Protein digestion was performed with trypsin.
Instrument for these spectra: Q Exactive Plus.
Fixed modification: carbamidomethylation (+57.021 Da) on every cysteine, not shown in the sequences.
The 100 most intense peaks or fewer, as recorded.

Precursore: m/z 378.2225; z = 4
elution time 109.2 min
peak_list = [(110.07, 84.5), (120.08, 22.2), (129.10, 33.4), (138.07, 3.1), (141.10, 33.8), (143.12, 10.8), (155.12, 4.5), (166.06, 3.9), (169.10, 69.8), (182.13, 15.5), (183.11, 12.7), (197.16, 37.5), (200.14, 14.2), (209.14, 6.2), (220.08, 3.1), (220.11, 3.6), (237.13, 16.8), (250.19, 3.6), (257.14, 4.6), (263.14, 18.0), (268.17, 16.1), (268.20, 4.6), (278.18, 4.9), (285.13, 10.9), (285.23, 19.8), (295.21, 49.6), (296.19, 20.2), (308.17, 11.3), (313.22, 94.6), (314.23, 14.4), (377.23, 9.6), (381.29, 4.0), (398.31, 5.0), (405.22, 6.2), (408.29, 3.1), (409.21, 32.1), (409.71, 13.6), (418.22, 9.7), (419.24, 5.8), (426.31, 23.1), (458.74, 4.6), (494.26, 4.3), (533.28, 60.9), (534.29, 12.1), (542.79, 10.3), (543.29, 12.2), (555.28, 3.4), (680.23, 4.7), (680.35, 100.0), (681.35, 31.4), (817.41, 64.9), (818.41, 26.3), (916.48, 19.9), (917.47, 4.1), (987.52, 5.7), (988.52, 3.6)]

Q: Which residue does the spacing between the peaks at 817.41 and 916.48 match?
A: For a gap of 99.07, the match is valine (V), with residue mass 99.07.

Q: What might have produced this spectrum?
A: KAILPAVHFNRPF 0.99

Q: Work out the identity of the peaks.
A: imm H (110.07), imm F (120.08), int. PA-CO (141.10), int. PA (169.10), b2-H2O (182.13), b2-NH3 (183.11), b2 (200.14), int. VH-CO (209.14), int. VH (237.13), int. HF-CO (257.14), y2 (263.14), int. PAV (268.17), int. HF (285.13), a3 (285.23), b3-H2O (295.21), b3-NH3 (296.19), int. AVH (308.17), b3 (313.22), b3 isotope (314.23), a4 (398.31), int. PAVH (405.22), b4-H2O (408.29), y6++ (409.21), y6++ isotope (409.71), int. FNR (418.22), y3 (419.24), b4 (426.31), y7++ (458.74), y8++ (494.26), y4 (533.28), y4 isotope (534.29), y9++ (542.79), y9++ isotope (543.29), int. HFNR (555.28), y5 (680.35), y5 isotope (681.35), y6 (817.41), y6 isotope (818.41), y7 (916.48), y8 (987.52), y8 isotope (988.52)

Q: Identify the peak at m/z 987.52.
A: m/z 987.52 is assigned as y8, that is, the last 8 residues (AVHFNRPF), charge 1+.

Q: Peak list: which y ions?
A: y2, y3, y4, y5, y6, y7, y8 and y9.